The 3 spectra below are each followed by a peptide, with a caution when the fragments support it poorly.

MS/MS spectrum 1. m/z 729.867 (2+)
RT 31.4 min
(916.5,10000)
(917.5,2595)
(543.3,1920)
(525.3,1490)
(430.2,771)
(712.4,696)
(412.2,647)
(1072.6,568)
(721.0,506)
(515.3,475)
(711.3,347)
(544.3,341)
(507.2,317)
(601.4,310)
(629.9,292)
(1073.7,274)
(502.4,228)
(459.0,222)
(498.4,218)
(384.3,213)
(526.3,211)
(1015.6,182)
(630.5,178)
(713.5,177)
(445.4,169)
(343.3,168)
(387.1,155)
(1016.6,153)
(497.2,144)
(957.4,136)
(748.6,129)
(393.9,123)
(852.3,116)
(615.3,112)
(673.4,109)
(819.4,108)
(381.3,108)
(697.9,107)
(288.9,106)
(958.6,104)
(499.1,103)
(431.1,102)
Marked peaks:
m/z 916.5: y10
m/z 917.5: y10 M+1
m/z 543.3: b6
m/z 525.3: b6-H2O
m/z 1072.6: y12
m/z 721.0: parent-H2O++
m/z 515.3: a6
m/z 711.3: b8
m/z 544.3: b6 M+1
m/z 601.4: y7
m/z 629.9: y14++
m/z 502.4: y6
m/z 459.0: y10++
Peptide: ISGEGVPAM(ox)VGSGPGK (firm, 99%)
Backbone bonds with an ion: 6 of 15
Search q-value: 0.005
Neutral mass: 1457.719 Da
Peptide ends: one end was not made by the enzyme
Residues the ladder does not order: I1-S2, G3-E4, G5-V6, P7-A8, G11-K16

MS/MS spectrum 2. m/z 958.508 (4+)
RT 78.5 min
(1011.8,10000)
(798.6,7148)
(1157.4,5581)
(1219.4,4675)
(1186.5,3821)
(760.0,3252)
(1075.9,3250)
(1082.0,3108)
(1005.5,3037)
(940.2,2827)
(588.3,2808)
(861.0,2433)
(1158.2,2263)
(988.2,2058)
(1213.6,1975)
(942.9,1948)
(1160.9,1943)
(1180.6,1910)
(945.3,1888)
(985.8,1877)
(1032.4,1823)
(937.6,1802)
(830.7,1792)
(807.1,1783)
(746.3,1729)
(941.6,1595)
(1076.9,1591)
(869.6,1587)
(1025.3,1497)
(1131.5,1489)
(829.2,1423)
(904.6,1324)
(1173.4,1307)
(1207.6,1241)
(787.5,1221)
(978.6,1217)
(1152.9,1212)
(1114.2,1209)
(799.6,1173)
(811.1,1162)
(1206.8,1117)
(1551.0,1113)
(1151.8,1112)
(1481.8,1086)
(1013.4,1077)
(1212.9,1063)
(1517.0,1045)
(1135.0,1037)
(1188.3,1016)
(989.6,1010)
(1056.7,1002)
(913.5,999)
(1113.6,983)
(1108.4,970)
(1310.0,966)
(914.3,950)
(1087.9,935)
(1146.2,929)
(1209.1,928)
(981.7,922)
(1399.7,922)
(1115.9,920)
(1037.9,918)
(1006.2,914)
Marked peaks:
m/z 798.6: y7
m/z 1082.0: b20++ or b31+++
m/z 588.3: y5
m/z 869.6: y8
m/z 1131.5: b21++
m/z 799.6: y7 M+1
m/z 811.1: b15++
m/z 1481.8: b28++
m/z 1188.3: y33+++
Peptide: GVLIHHYVADEDGITTDVNLVVGTTNNNAPINLSVR (good, 90%)
Backbone bonds with an ion: 6 of 35
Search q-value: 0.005
Neutral mass: 3830.003 Da
Residues the ladder does not order: G1-L3, I4-T15, T16-V21, V22-N28, P30-I31, N32-R36

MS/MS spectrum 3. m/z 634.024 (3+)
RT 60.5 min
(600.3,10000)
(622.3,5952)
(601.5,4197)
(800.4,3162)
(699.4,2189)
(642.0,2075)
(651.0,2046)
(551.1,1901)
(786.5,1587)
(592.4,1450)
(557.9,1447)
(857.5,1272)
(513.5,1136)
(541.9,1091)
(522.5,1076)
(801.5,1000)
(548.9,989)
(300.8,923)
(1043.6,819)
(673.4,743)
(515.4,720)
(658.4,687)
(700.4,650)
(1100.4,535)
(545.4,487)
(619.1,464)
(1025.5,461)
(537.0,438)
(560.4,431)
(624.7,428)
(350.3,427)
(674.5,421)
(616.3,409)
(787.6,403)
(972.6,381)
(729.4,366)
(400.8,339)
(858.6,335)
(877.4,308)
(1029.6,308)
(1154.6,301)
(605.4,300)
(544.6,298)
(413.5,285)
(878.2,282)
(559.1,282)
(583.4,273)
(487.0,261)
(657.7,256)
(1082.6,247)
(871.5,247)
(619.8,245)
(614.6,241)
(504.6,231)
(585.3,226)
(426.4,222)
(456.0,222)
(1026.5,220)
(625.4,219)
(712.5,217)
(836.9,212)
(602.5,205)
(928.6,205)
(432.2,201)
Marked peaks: -
Peptide: unassigned
Neutral mass: 1899.050 Da

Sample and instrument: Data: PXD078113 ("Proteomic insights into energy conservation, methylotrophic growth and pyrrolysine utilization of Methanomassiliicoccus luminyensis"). This one is from Methanomassiliicoccus luminyensis B10. Proteolysis was carried out with trypsin. Instrument and fragmentation method: LTQ Orbitrap, CID. Fragments were measured at unit resolution, so match them within 0.5 m/z.